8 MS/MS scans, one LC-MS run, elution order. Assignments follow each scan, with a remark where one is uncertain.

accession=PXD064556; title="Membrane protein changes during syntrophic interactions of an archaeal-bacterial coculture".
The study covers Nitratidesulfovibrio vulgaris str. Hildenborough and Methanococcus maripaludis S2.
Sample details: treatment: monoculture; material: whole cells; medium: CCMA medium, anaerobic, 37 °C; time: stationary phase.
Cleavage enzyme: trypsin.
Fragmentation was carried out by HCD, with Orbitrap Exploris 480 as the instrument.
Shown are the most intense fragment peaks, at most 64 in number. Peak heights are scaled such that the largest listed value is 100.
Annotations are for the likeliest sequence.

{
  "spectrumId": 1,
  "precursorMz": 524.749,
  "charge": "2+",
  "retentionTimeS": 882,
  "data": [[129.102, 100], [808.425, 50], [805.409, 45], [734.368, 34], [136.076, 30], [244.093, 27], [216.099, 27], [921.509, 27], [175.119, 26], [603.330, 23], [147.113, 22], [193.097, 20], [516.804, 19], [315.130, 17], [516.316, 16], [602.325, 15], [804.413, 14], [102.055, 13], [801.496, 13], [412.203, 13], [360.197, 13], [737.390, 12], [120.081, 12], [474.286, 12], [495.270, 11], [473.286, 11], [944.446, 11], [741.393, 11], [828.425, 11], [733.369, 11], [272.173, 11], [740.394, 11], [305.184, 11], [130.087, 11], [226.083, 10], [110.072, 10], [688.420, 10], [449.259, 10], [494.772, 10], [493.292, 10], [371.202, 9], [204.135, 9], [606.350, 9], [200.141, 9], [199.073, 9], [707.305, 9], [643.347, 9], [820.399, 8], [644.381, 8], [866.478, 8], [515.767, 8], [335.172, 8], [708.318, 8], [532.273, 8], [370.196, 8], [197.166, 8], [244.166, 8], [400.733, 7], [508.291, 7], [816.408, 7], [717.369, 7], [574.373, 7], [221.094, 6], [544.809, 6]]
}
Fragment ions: 102.055 imm(E), 175.119 y(1), 216.099 a(2), 226.083 b(2)-H2O, 244.093 b(2), 315.130 b(3), 360.197 y(3), 473.286 y(4), 602.325 y(5), 603.330 y(5) 13C, 733.369 y(6), 734.368 y(6) 13C, 804.413 y(7)
Best candidate: NEAMEIANR as its M+1 isotope 0.99
Calculated mass: 1046.4815 Da
Bond coverage: 6 of 8
Protein's organism: Methanococcus maripaludis
Order not fixed by the main ion series: N1-E2, A7-N8

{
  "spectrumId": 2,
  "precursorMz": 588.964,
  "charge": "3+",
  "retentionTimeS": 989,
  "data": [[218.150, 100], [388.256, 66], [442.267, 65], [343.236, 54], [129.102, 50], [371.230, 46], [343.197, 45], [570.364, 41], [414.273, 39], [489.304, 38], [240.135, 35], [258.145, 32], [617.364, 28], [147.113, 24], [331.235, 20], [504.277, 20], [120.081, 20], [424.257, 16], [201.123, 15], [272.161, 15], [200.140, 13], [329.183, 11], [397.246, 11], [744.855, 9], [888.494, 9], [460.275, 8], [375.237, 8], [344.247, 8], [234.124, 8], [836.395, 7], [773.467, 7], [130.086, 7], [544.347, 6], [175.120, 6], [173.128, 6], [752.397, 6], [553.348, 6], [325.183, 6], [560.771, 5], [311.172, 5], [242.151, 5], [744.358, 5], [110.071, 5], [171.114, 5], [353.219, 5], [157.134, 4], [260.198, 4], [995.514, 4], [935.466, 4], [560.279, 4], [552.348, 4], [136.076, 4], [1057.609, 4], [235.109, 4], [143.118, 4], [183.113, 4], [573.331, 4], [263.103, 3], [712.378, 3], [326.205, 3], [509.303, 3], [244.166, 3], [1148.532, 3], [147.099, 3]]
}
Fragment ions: 120.081 imm(F), 175.120 y(1), 235.109 a(2), 263.103 b(2), 375.237 y(3), 504.277 y(4), 617.364 y(5), 773.467 y(7), 888.494 y(8), 1148.532 b(10)
Best candidate: N[Deamidated]FKKDENDGVIEISR 0.60 / NFKKDEN[Deamidated]DGVIEISR 0.10
The site of the modification is ambiguous.

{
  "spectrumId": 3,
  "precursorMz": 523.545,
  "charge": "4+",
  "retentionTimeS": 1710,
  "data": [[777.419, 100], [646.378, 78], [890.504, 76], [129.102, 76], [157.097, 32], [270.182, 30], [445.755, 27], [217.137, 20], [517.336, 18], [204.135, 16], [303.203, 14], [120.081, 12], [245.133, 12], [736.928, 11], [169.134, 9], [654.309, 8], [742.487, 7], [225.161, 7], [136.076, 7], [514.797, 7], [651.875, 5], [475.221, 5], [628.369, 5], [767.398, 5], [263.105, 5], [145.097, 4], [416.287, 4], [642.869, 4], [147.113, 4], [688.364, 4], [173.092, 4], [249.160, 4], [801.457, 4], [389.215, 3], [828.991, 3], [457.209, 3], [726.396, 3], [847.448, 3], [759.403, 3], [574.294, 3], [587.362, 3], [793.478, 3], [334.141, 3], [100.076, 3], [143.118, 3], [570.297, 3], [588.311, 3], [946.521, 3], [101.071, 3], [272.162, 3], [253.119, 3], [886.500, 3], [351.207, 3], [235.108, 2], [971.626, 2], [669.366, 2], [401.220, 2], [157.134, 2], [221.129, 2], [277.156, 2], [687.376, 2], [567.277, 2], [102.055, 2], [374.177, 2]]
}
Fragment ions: 102.055 imm(E), 120.081 imm(F), 129.102 y(1)-H2O, 145.097 a(2), 147.113 y(1), 173.092 b(2), 587.362 y(10)²⁺, 642.869 y(11)-H2O²⁺, 651.875 y(11)²⁺, 736.928 y(13)²⁺, 742.487 y(7), 793.478 y(14)²⁺, 828.991 y(15)²⁺, 886.500 y(16)²⁺, 971.626 y(9)
Best candidate: ATFDALGIEW[Oxidation]TKPVGTIKK 0.40

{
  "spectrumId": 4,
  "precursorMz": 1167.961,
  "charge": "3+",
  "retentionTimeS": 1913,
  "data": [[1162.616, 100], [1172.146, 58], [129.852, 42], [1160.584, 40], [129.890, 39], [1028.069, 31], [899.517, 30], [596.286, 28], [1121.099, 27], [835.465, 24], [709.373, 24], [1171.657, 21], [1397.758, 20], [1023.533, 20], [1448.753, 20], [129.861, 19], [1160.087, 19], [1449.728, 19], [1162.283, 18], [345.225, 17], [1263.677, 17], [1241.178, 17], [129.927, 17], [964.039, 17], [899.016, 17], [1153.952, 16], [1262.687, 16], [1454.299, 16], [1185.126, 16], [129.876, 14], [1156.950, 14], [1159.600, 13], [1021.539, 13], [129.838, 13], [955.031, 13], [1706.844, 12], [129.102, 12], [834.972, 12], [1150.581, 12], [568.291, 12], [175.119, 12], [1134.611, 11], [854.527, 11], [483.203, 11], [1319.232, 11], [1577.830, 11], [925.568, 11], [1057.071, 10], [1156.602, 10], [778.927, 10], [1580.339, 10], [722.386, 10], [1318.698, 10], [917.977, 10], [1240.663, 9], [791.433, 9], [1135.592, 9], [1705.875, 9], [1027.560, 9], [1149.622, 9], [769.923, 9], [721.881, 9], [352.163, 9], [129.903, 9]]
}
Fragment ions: 175.119 y(1), 345.225 y(3), 352.163 b(3), 483.203 b(4), 568.291 a(5), 596.286 b(5), 709.373 b(6), 721.881 b(14)²⁺, 722.386 b(14)²⁺ 13C, 769.923 b(15)-NH3²⁺, 791.433 y(7), 834.972 b(16)²⁺, 899.016 b(17)²⁺, 899.517 b(17)²⁺ 13C, 955.031 b(18)-NH3²⁺, 1021.539 y(9), 1023.533 b(10), 1027.560 b(19)²⁺, 1134.611 y(10), 1160.584 b(11), 1162.283 prec-NH3³⁺, 1162.616 y(22)-H2O²⁺, 1171.657 y(22)²⁺, 1241.178 b(24)²⁺, 1262.687 y(12), 1448.753 y(14)
Best candidate: AE[Methyl]HMILGTGVHPGKILKEQGEGALTEVFAEGIR 0.85
Calculated mass: 3500.8450 Da
Bond coverage: 16 of 32
Protein's organism: Methanococcus maripaludis
Order not fixed by the main ion series: A1-H3, G7-V10, P12-K14, E18-Q19, G20-E21, G22-A23, T25-E26, V27-E30, G31-I32

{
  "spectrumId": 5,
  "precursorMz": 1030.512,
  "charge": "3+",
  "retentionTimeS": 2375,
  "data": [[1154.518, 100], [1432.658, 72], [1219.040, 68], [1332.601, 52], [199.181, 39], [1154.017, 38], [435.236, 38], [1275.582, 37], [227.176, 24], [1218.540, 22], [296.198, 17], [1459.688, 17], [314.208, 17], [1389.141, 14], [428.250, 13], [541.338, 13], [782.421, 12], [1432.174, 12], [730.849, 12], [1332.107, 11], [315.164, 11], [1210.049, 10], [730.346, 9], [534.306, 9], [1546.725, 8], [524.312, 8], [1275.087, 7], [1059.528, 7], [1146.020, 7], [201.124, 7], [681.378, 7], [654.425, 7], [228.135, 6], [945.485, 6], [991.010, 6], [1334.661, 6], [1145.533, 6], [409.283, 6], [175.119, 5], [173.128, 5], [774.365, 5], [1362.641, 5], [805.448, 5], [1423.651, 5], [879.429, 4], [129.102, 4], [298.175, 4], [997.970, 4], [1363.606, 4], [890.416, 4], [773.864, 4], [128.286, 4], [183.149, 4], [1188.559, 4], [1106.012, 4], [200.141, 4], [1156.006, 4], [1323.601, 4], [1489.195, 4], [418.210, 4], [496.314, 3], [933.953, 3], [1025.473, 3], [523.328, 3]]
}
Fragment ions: 173.128 int IS-CO, 175.119 y(1), 199.181 a(2), 200.141 int LN-CO, 201.124 int IS, 227.176 b(2), 228.135 int LN, 296.198 b(3)-H2O, 298.175 int SPI, 314.208 b(3), 315.164 int SLN, 409.283 b(4)-H2O, 418.210 y(3)-NH3, 428.250 int ISLN, 435.236 y(3), 523.328 b(5)-H2O, 524.312 b(5)-NH3, 534.306 y(4), 541.338 b(5), 654.425 b(6), 681.378 y(5), 730.346 y(12)²⁺, 730.849 y(12)²⁺ 13C, 773.864 y(13)²⁺, 774.365 y(13)²⁺ 13C, 782.421 y(6), 945.485 y(7), 1059.528 y(8), 1145.533 y(20)-NH3²⁺, 1154.017 y(20)²⁺, 1154.518 y(20)²⁺ 13C, 1188.559 y(9), 1210.049 y(21)-NH3²⁺, 1218.540 y(21)²⁺, 1275.087 y(22)²⁺, 1275.582 y(10), 1323.601 y(23)-NH3²⁺, 1332.107 y(23)²⁺, 1362.641 y(11), 1423.651 y(25)-NH3²⁺, 1432.174 y(25)²⁺, 1459.688 y(12), 1546.725 y(13)
Best candidate: IISLNIEPSEQSPISPSSENYTFVPYR plus a sodium ion in place of a proton (+21.982 Da), site not determined 0.90
Protein's organism: Methanococcus maripaludis

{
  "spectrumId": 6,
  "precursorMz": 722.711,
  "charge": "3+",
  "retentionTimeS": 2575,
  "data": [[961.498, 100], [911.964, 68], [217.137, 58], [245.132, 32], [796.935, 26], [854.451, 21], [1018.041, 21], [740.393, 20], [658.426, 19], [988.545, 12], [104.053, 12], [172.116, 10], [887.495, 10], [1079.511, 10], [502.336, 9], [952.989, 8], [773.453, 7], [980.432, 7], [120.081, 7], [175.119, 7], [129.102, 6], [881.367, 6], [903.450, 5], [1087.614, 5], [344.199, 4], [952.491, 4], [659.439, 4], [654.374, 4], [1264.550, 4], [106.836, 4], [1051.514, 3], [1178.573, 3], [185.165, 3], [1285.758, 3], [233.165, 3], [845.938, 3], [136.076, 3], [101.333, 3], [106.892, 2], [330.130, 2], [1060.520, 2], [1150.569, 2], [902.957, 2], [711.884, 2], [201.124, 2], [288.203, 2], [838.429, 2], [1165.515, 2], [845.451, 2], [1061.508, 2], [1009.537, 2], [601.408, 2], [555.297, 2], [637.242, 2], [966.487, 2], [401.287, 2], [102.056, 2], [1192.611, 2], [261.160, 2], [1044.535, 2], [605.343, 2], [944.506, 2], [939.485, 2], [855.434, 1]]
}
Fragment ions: 104.053 imm(M), 175.119 y(1), 201.124 int VT, 217.137 a(2), 245.132 b(2), 288.203 y(2), 330.130 int VDD, 344.199 b(3), 401.287 y(3), 502.336 y(4), 601.408 y(5), 658.426 y(6), 711.884 y(13)²⁺, 740.393 y(14)²⁺, 773.453 y(7), 796.935 y(15)²⁺, 845.451 y(16)-H2O²⁺, 845.938 y(16)-NH3²⁺, 854.451 y(16)²⁺, 881.367 b(8), 887.495 y(8), 902.957 y(17)-H2O²⁺, 903.450 y(17)-NH3²⁺, 911.964 y(17)²⁺, 952.491 y(18)-H2O²⁺, 952.989 y(18)-NH3²⁺, 961.498 y(18)²⁺, 980.432 b(9), 988.545 y(9), 1018.041 y(19)²⁺, 1051.514 a(10), 1079.511 b(10), 1087.614 y(10), 1178.573 b(11), 1285.758 y(12)
Best candidate: MLVDDLGDVVVTNDGVTILR with a sodium ion in place of a proton (+21.982 Da); the site is not settled 0.90

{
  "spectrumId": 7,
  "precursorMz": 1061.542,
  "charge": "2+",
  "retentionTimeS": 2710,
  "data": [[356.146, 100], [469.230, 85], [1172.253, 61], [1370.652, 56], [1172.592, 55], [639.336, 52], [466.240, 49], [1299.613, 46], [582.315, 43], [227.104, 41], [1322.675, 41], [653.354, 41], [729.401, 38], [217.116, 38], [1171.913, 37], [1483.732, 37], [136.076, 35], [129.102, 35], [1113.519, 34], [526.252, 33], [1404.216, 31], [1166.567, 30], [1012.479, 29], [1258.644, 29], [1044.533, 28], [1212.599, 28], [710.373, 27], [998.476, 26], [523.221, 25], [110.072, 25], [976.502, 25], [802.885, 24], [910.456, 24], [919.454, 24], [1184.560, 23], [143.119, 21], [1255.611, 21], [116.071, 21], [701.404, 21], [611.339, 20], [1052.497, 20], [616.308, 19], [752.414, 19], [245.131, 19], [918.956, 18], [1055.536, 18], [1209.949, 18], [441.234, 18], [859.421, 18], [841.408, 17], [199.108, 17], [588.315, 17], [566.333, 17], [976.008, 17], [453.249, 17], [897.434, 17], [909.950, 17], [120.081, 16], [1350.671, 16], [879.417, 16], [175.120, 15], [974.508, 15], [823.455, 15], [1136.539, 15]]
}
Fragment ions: 110.072 imm(H), 116.071 y(1), 143.119 a(2), 199.108 y(2)-H2O, 217.116 y(2), 356.146 int PEE, 469.230 int IPEE, 526.252 b(5), 582.315 int PEEIL, 611.339 a(6), 639.336 b(6), 653.354 int PEEILA, 752.414 b(7), 823.455 b(8), 841.408 y(8), 918.956 y(18)-H2O²⁺, 919.454 y(18)-NH3²⁺, 976.502 y(19)²⁺, 1012.479 y(10), 1113.519 y(11), 1212.599 y(12), 1299.613 y(13), 1370.652 y(14), 1483.732 y(15)
Best candidate: GIPEEILASVTGNHN[Deamidated]GTTITP 0.90
Calculated mass: 2121.0590 Da
Bond coverage: 11 of 20
Protein's organism: Methanococcus maripaludis
Order not fixed by the main ion series: G1-I2, P3-E5, G12-N13, H14-I19

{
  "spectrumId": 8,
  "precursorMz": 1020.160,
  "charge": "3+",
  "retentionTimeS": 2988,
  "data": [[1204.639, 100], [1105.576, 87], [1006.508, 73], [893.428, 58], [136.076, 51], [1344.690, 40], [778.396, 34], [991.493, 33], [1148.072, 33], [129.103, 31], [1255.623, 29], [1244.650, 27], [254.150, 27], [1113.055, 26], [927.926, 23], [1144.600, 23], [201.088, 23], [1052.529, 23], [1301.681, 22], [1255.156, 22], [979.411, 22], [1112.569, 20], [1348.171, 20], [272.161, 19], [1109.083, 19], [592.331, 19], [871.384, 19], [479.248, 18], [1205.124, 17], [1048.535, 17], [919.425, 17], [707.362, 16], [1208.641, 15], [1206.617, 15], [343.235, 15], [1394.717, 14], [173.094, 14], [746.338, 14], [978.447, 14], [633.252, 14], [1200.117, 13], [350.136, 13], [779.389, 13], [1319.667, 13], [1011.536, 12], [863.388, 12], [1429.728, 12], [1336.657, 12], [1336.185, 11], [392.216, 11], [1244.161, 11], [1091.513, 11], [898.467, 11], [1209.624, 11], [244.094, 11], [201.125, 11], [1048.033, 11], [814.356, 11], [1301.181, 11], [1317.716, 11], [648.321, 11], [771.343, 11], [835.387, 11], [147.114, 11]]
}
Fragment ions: 129.103 y(1)-H2O, 136.076 imm(Y), 147.114 y(1), 173.094 a(2), 201.088 b(2), 201.125 int LS, 350.136 int YGE, 392.216 y(4), 479.248 y(5), 592.331 y(6), 633.252 b(6)-H2O, 707.362 y(7), 746.338 b(7)-H2O, 778.396 y(8), 835.387 b(8), 893.428 y(9), 898.467 y(17)²⁺, 991.493 y(19)²⁺, 1006.508 y(10), 1048.033 y(20)²⁺, 1048.535 y(20)²⁺ 13C, 1105.576 y(11), 1112.569 y(21)²⁺, 1148.072 y(22)²⁺, 1204.639 y(12), 1255.156 y(24)²⁺, 1317.716 y(13), 1319.667 y(25)²⁺, 1348.171 y(26)²⁺, 1429.728 y(27)²⁺
Best candidate: EAYGETLAELGEVNENIVVLDADLSGSTK + a sodium ion in place of a proton (+21.982 Da) (site open) 0.45 / EAYGETLAEIGEVNENIVVLDADLSGSTK, carrying a sodium ion in place of a proton (+21.982 Da) at an undetermined site 0.45
Mass alone cannot separate the I and L versions.